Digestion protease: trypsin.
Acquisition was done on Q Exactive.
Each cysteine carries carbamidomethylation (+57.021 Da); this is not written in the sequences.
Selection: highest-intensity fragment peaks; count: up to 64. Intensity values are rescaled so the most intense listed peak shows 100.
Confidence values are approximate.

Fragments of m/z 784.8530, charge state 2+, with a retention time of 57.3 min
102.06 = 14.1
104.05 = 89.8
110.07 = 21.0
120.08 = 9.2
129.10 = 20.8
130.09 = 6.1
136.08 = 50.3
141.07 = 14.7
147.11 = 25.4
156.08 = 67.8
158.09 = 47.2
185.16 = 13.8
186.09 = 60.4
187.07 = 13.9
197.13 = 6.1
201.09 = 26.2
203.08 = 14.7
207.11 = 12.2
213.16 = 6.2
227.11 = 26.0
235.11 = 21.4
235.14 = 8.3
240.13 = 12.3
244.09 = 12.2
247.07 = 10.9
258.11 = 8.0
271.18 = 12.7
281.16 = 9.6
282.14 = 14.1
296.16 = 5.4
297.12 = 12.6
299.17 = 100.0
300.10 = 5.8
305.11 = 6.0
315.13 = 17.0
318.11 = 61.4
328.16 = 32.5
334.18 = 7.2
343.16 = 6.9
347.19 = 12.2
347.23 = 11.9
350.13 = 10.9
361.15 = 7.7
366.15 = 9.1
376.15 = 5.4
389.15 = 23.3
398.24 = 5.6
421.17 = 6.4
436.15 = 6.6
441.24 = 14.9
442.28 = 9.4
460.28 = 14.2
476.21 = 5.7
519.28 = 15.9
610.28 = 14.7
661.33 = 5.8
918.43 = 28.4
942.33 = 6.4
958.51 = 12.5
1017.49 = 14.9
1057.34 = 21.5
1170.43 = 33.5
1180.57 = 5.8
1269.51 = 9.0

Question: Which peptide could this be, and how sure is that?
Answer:
- ADMAYVGAEGYLTAH (prob. 0.99)

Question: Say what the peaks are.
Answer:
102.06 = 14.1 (imm. E)
104.05 = 89.8 (imm. M)
110.07 = 21.0 (imm. H)
120.08 = 9.2 (none)
129.10 = 20.8 (none)
130.09 = 6.1 (none)
136.08 = 50.3 (imm. Y)
141.07 = 14.7 (none)
147.11 = 25.4 (none)
156.08 = 67.8 (y1)
158.09 = 47.2 (none)
185.16 = 13.8 (none)
186.09 = 60.4 (none)
187.07 = 13.9 (b2)
197.13 = 6.1 (none)
201.09 = 26.2 (none)
203.08 = 14.7 (none)
207.11 = 12.2 (none)
213.16 = 6.2 (none)
227.11 = 26.0 (y2)
235.11 = 21.4 (none)
235.14 = 8.3 (none)
240.13 = 12.3 (none)
244.09 = 12.2 (none)
247.07 = 10.9 (none)
258.11 = 8.0 (GAE internal)
271.18 = 12.7 (none)
281.16 = 9.6 (none)
282.14 = 14.1 (none)
296.16 = 5.4 (none)
297.12 = 12.6 (none)
299.17 = 100.0 (none)
300.10 = 5.8 (b3-H2O)
305.11 = 6.0 (none)
315.13 = 17.0 (GAEG internal)
318.11 = 61.4 (b3)
328.16 = 32.5 (y3)
334.18 = 7.2 (AYV internal)
343.16 = 6.9 (none)
347.19 = 12.2 (none)
347.23 = 11.9 (none)
350.13 = 10.9 (EGY internal)
361.15 = 7.7 (a4)
366.15 = 9.1 (MAY internal)
376.15 = 5.4 (none)
389.15 = 23.3 (b4)
398.24 = 5.6 (none)
421.17 = 6.4 (AEGY internal)
436.15 = 6.6 (none)
441.24 = 14.9 (y4)
442.28 = 9.4 (none)
460.28 = 14.2 (none)
476.21 = 5.7 (none)
519.28 = 15.9 (none)
610.28 = 14.7 (none)
661.33 = 5.8 (y6)
918.43 = 28.4 (y9)
942.33 = 6.4 (none)
958.51 = 12.5 (none)
1017.49 = 14.9 (y10)
1057.34 = 21.5 (none)
1170.43 = 33.5 (none)
1180.57 = 5.8 (y11)
1269.51 = 9.0 (none)

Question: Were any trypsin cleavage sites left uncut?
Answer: Zero.

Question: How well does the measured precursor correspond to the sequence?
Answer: That is an error of -4.0 ppm, since the calculated m/z is 784.8561.